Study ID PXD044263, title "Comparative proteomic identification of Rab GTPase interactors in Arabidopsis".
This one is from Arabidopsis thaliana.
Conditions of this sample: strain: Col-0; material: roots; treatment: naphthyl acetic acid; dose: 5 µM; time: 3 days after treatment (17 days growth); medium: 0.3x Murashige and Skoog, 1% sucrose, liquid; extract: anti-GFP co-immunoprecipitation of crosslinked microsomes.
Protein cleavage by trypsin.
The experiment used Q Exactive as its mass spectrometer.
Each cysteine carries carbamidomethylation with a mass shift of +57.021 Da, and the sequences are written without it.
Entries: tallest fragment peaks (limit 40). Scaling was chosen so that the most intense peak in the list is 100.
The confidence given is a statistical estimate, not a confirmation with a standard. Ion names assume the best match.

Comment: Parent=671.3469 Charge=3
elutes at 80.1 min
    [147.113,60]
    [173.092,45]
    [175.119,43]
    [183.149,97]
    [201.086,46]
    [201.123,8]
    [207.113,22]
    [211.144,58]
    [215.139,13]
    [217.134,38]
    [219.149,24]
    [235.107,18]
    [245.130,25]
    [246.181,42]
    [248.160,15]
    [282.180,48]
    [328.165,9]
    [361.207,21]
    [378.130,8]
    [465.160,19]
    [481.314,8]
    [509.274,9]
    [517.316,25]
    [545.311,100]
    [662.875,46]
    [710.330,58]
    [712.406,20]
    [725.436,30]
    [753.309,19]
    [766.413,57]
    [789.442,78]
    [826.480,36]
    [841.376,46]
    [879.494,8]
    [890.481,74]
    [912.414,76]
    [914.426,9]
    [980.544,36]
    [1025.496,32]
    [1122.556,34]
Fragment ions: 147.113 y(1), 183.149 internal LP-CO, 207.113 internal SF-CO, 211.144 internal LP, 217.134 internal PF-CO, 235.107 internal SF, 245.130 internal PF, 246.181 y(2), 282.180 internal PLA, 361.207 y(3), 378.130 internal FDD, 465.160 internal SFDD, 481.314 b(5)-CH4SO, 517.316 a(5), 545.311 b(5), 710.330 y(6), 725.436 b(7)-CH4SO, 826.480 b(8)-CH4SO, 841.376 y(7), 890.481 b(8), 912.414 y(8), 1025.496 y(9), 1122.556 y(10)
Rank 1: KGM[+15.9949]VLPFTPLAMSFDDVK, probability 0.99
Elemental formula: C92H146N20O26S2
Matched intensity: 67%
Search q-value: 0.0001
Residues whose order the peaks leave open: K1-L5, P6-T8, S13-D15